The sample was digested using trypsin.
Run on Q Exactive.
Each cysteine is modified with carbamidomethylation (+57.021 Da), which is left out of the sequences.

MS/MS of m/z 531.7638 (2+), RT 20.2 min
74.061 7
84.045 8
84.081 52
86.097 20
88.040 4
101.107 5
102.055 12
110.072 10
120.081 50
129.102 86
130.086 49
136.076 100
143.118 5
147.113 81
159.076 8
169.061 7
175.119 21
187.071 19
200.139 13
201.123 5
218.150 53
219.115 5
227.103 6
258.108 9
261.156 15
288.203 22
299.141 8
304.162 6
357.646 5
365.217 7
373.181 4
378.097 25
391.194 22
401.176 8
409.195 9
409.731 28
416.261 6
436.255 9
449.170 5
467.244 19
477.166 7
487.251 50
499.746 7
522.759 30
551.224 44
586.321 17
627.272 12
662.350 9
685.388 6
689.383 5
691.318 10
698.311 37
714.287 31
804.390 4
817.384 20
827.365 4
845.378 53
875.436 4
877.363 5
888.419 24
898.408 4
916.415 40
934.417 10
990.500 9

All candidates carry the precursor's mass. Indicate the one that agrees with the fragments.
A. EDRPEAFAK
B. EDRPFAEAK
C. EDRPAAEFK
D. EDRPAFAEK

EDRPEAFAK, option A.

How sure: 99%
Peak identities: 84.045 = imm E-H2O | 84.081 = imm K-NH3 | 88.040 = imm D | 101.107 = imm K | 102.055 = a1+ | 120.081 = imm F | 129.102 = y1-H2O+ | 130.086 = y1-NH3+ | 147.113 = y1+ | 200.139 = y2-H2O+ | 201.123 = y2-NH3+ | 218.150 = y2+ | 219.115 = internal AF | 227.103 = internal PE | 365.217 = y3+ | 373.181 = a3+ | 401.176 = b3+ | 409.731 = y7++ | 436.255 = y4+ | 467.244 = y8++ | 522.759 = precursor-H2O++ | 627.272 = b5+ | 662.350 = y6+ | 698.311 = b6+ | 817.384 = a7+ | 827.365 = b7-H2O+ | 845.378 = b7+ | 888.419 = a8+ | 898.408 = b8-H2O+ | 916.415 = b8+